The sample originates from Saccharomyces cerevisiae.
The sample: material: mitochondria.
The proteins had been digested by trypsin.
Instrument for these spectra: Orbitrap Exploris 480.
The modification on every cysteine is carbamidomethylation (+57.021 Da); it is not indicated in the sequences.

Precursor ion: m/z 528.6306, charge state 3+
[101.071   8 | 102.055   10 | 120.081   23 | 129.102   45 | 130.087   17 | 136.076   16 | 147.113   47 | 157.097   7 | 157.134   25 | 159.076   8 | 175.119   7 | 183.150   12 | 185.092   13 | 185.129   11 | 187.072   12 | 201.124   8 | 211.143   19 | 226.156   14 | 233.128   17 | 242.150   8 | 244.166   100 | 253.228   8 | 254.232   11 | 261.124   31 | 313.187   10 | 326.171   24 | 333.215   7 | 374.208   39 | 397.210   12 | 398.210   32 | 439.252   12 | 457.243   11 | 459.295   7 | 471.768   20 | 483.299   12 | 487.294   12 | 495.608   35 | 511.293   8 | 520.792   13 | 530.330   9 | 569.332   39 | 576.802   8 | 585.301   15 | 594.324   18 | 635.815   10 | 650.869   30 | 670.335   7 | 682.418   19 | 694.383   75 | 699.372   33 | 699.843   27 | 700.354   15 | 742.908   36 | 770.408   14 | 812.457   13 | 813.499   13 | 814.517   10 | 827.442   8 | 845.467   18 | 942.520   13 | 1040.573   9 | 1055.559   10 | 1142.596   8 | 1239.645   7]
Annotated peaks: 147.113 (y1 +K), 333.215 (y3 +SV), 1040.573 (y9), 520.792 (y9++), 594.324 (y10++ +F), 650.869 (y11++ +L), 694.383 (y12++ +S), 742.908 (y13++ +P), 495.608 (y13+++), 129.102 (y1-H2O), 130.087 (y1-NH3), 439.252 (b8-NH3++), 102.055 (Imm-E), 120.081 (Imm-F)
Proposed peptide: VPSLFPRPLEDSVK
Conf.: near certain, 99%
Other contenders: none
PTMs: none | Molecular formula: C73H118N18O21 | Intensity explained: 32% | Bonds covered: 7 of 13 | Source protein: Cardiolipin-specific deacylase 1, mitochondrial (CLD1, P53264) | Species: Saccharomyces cerevisiae | Measured neutral mass: 1582.870 Da | Order not fixed by the main ion series: P6-D11, S12-V13